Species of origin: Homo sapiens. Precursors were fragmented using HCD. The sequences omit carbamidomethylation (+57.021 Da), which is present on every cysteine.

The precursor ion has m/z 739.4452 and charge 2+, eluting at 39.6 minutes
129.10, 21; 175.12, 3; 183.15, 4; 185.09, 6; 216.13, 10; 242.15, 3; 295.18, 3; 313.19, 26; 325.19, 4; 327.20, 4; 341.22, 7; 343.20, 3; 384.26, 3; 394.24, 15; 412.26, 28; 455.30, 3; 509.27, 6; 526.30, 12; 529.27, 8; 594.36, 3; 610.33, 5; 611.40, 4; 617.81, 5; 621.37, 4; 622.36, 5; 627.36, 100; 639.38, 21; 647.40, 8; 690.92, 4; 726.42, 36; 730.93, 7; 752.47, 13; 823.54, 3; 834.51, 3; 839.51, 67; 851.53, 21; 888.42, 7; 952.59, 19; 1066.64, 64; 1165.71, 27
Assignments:
175.12	y1
185.09	b2
216.13	int. SK
242.15	int. AGL
295.18	b3-H2O
313.19	b3
325.19	int. VPGA
327.20	int. VNI
341.22	int. NIL
384.26	a4
394.24	b4-H2O
412.26	b4
455.30	int. KVNI
509.27	b5-NH3
526.30	b5
610.33	y7-NH3
621.37	b6-H2O
622.36	b6-NH3
627.36	y7
639.38	b6
647.40	y13++
690.92	y14++
726.42	y8
730.93	p-NH3++
752.47	b7
823.54	a8
834.51	b8-NH3
839.51	y9
851.53	b8
952.59	y10
1066.64	y11
1165.71	y12
Peptide call: PSKVNILVPGAGLGR
Est. probability: 99%
Modified residues: none | Calculated monoisotopic mass: 1476.8776 Da | Share of listed intensity explained: 91% | Source protein: Carnosine N-methyltransferase (CARNMT1, Q8N4J0) | Location: 199-213 | Protein's organism: Homo sapiens | Neutral mass: 1476.876 Da